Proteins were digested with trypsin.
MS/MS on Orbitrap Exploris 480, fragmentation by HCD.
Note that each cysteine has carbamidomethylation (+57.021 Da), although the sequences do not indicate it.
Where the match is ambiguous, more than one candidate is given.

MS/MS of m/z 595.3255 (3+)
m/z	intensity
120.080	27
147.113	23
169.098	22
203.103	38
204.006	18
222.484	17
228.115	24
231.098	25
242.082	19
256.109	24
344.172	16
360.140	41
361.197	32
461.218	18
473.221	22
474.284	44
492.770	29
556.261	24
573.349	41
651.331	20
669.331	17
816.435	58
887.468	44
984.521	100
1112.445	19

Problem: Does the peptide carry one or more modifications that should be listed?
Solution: No modification to report.

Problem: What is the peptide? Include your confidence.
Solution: TEELLTLPANEVLWR
Confidence in the match: 99%

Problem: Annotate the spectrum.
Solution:
internal PA 169.098
a2 203.103
b2 231.098
y2-17 344.172
b3 360.140
y2 361.197
b4 473.221
y3 474.284
y8^2 492.770
y4 573.349
y6 816.435
y7 887.468
y8 984.521

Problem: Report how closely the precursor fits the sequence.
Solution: The m/z should be 595.3245 in theory, so the error is +1.7 ppm.

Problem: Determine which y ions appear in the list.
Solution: y2, y3, y4, y6, y7 and y8.